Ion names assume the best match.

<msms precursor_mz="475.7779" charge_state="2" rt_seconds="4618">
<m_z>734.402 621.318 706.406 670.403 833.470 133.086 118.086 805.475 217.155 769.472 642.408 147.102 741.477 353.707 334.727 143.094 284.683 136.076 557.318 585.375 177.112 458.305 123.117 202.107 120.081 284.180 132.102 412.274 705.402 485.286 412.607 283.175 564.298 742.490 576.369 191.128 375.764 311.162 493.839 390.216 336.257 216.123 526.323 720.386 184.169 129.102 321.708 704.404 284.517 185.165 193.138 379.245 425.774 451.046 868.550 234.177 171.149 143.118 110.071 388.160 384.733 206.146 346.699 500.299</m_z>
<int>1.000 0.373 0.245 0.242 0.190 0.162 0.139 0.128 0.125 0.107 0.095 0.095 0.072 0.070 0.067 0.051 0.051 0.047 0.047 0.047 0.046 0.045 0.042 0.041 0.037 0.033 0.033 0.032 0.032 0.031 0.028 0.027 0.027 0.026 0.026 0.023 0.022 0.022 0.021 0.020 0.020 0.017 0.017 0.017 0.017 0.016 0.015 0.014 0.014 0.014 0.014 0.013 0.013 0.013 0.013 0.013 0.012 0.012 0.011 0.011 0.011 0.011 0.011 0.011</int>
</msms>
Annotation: y1 118.086, y2 217.155, b4 564.298, b5 621.318, b5 2+ 311.162, b6 734.402, b7 833.470, b4-CH4SO 500.299, b5-CH4SO 557.318, b6-CH4SO 670.403, b7-CH4SO 769.472, a6 706.406, a7 805.475, imm(F) 120.081
Ranked matches:
#1 M[Oxidation]RFLGLVV (prob. 95%)
Chemical formula: C44H75N11O10S | Calculated monoisotopic mass: 949.5419 Da | Precursor error: -0.7 ppm | Explained intensity: 63% | Backbone bonds with an ion: 4 of 7 | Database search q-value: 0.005 | Organism: Homo sapiens

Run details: The sample comes from Homo sapiens. Sample conditions: extract: HLA-I bound peptides (immunoprecipitation). These are peptides measured without any protease digest. These are HCD spectra acquired on Orbitrap Fusion Lumos.